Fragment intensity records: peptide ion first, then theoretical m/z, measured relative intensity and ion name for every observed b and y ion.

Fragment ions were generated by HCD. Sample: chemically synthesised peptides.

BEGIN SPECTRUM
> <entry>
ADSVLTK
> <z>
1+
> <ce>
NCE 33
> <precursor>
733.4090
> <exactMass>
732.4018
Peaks
[248.160, 100] (y2)
[361.245, 96] (y3)
[274.103, 85] (b3)
[373.172, 77] (b4)
[547.345, 58] (y5)
[147.113, 34] (y1)
[187.071, 18] (b2)
[486.256, 16] (b5)
[460.313, 13] (y4)
[587.304, 10] (b6)
[662.372, 7] (y6)
END SPECTRUM

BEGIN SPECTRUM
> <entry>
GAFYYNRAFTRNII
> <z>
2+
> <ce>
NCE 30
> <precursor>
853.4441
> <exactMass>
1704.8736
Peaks
[674.333, 100] (b11++)
[731.355, 89] (b12++)
[276.134, 68] (b3)
[834.483, 58] (y7)
[787.897, 53] (b13++)
[872.405, 37] (b7)
[1090.510, 26] (b9)
[439.198, 21] (b4)
[245.186, 16] (y2)
[515.330, 16] (y4)
[763.446, 16] (y6)
[634.349, 11] (y10++)
[1191.558, 11] (b10)
END SPECTRUM

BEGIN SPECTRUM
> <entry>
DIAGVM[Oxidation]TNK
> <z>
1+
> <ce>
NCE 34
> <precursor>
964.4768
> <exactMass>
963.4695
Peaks
[357.177, 100] (b4)
[509.239, 68] (y4)
[362.203, 56] (y3)
[456.245, 48] (b5)
[736.366, 35] (y7)
[261.156, 34] (y2)
[665.329, 27] (y6)
[229.118, 25] (b2)
[300.155, 20] (b3)
[608.307, 11] (y5)
[603.281, 10] (b6)
[849.450, 10] (y8)
[147.113, 8] (y1)
[704.328, 6] (b7)
END SPECTRUM

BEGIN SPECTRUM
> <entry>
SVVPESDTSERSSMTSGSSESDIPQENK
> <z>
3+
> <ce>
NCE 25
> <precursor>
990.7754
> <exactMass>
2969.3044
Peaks
[1343.075, 100] (y25++)
[615.310, 44] (y5)
[187.108, 38] (b2)
[1230.027, 18] (y23++)
[286.176, 12] (b3)
[930.453, 10] (y8)
[728.394, 8] (y6)
[1294.549, 8] (y24++)
[1392.609, 8] (y26++)
[843.421, 4] (y7)
[1128.998, 4] (y21++)
[1146.527, 4] (y10)
[1186.511, 4] (y22++)
[1290.581, 4] (y12)
[261.156, 3] (y2)
[390.198, 3] (y3)
[1059.495, 3] (y9)
[1377.613, 3] (y13)
[1078.474, 2] (y20++)
[1233.559, 2] (y11)
[1478.661, 2] (y14)
[518.257, 1] (y4)
END SPECTRUM

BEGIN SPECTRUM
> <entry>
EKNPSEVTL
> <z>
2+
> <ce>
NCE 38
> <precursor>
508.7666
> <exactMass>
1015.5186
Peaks
[233.150, 100] (y2)
[132.102, 69] (y1)
[372.188, 22] (b3)
[685.315, 20] (b6)
[784.384, 12] (b7)
[258.145, 10] (b2)
[556.273, 4] (b5)
END SPECTRUM

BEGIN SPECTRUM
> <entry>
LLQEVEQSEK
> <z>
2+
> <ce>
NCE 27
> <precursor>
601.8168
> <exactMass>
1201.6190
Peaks
[976.458, 100] (y8)
[848.400, 74] (y7)
[227.175, 58] (b2)
[488.733, 53] (y8++)
[620.289, 40] (y5)
[719.357, 38] (y6)
[355.234, 21] (b3)
[545.275, 20] (y9++)
[363.187, 18] (y3)
[491.246, 17] (y4)
[147.113, 14] (y1)
[484.277, 14] (b4)
[1089.542, 11] (y9)
[276.155, 6] (y2)
[583.345, 6] (b5)
[360.182, 4] (y6++)
[1056.521, 3] (b9)
[712.388, 2] (b6)
[840.446, 2] (b7)
[927.478, 2] (b8)
END SPECTRUM

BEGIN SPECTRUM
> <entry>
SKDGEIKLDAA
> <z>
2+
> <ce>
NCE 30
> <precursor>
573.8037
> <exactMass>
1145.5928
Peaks
[931.473, 100] (y9)
[216.134, 70] (b2)
[493.761, 36] (b9++)
[816.446, 34] (y8)
[331.161, 31] (b3)
[530.288, 30] (y10++)
[517.298, 28] (y5)
[529.280, 20] (b10++)
[161.092, 18] (y2)
[630.382, 17] (y6)
[517.225, 13] (b5)
[630.309, 13] (b6)
[758.404, 13] (b7)
[871.488, 12] (b8)
[986.515, 12] (b9)
[759.425, 10] (y7)
[276.119, 6] (y3)
[389.203, 5] (y4)
[436.248, 5] (b8++)
END SPECTRUM